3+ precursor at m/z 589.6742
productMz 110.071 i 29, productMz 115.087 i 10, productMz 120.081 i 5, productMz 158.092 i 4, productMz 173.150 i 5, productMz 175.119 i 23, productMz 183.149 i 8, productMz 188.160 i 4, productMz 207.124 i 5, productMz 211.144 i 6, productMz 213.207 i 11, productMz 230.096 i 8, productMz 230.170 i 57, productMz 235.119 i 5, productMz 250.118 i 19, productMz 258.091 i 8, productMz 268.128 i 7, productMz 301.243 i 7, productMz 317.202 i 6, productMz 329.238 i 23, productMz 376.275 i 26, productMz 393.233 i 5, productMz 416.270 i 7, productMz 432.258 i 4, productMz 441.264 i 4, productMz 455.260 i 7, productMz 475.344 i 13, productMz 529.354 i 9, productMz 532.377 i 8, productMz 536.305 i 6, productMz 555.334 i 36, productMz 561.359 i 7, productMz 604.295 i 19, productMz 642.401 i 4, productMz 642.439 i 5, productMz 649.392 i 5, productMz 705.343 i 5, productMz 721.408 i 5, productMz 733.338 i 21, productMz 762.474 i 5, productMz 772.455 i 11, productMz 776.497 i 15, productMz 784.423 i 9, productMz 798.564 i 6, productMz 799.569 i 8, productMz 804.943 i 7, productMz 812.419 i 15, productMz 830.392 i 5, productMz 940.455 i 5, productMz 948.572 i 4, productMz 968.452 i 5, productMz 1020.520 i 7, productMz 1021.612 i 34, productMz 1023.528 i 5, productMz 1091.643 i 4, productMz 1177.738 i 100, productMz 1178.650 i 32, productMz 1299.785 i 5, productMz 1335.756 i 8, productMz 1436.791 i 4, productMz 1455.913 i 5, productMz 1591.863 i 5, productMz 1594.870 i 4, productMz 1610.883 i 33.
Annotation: 175.119 y1 +R, 432.258 y4 +VSA, 1436.791 y10, 1335.756 b7, 158.092 y1-17, 120.081 F immonium, 230.170 intact tag
Candidates, best first:
1. (+229.16)-TFEK(+229.16)IEEVSAR (prob. 90%)
Chemical formula: C73[13C]8H133N17[15N]2O24
Calculated mass: 1765.9980 Da
Error: +1.6 ppm
Bond coverage: 3 of 10
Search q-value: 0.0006
Measured neutral mass: 1766.001 Da
Order not shown by the fragments: F2-E7, V8-A10

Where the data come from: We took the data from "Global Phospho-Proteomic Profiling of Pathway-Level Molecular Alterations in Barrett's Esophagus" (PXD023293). The specimen is from Homo sapiens. Recorded for this sample: material: esophageal biopsy; multiplexed: Barrett's esophagus, paired adjacent normal and non-Barrett's control biopsies. enzyme=trypsin. Instrument used: Q Exactive HF-X. The software merged each recognised isotope cluster into one peak at charge 1.